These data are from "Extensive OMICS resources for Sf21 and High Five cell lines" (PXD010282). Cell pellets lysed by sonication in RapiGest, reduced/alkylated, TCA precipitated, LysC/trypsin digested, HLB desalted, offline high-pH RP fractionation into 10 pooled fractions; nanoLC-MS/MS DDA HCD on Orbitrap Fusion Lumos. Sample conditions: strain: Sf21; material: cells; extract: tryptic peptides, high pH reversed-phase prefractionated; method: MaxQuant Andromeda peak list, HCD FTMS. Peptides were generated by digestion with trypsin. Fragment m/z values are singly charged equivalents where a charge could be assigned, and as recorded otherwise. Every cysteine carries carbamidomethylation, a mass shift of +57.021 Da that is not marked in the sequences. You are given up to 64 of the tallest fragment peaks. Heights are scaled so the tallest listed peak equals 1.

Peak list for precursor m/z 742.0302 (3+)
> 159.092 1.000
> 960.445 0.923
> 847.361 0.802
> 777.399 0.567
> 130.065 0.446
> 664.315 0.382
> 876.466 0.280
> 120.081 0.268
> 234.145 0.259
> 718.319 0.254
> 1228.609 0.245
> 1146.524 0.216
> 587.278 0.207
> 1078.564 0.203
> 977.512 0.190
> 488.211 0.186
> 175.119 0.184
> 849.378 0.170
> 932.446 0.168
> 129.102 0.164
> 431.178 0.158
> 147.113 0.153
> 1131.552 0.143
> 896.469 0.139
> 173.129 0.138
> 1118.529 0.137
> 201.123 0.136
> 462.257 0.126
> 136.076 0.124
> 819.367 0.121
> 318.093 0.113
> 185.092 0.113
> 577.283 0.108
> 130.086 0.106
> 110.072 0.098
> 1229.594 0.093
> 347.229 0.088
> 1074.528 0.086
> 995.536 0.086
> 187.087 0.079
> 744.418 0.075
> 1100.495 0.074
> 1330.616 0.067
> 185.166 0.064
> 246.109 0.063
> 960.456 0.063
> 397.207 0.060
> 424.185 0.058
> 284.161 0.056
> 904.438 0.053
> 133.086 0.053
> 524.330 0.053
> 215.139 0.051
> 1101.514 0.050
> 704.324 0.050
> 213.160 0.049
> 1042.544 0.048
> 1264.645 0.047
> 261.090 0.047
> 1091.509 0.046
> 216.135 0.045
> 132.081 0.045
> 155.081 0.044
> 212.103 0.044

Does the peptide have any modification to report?
Modifications to report: none.

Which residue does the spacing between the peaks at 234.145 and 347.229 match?
Gap: 113.084 | Match: leucine or isoleucine (L/I) | Residue mass: 113.084

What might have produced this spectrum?
RSEDVMELWTTVLSDDLSK, firm, 99%

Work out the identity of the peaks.
y1-18 at 129.102, y1-17 at 130.086, y1 at 147.113, imm W at 159.092, int. TV-28 at 173.129, int. VL-28 at 185.166, int. TV at 201.123, int. VL at 213.160, y2-18 at 216.135, y2 at 234.145, int. ME at 261.090, int. SDD at 318.093, y3 at 347.229, b7(2+) at 424.185, int. SEDV at 431.178, y4 at 462.257, b4 at 488.211, y5 at 577.283, b5 at 587.278, y6 at 664.315, b6 at 718.319, y7 at 777.399, a7 at 819.367, b7 at 847.361, y8 at 876.466, a8 at 932.446, b8 at 960.445, y9 at 977.512, y10 at 1078.564, a9 at 1118.529, b9 at 1146.524, y11 at 1264.645, b11-18 at 1330.616

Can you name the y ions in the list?
y1, y2, y3, y4, y5, y6, y7, y8, y9, y10 and y11.

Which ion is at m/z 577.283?
m/z 577.283 corresponds to y5, i.e. the last 5 residues (DDLSK), charge 1+.

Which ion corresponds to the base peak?
That's imm W at m/z 159.092, in other words the immonium ion of tryptophan.

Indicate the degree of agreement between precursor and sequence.
Computed m/z 742.0316, giving -1.9 ppm error.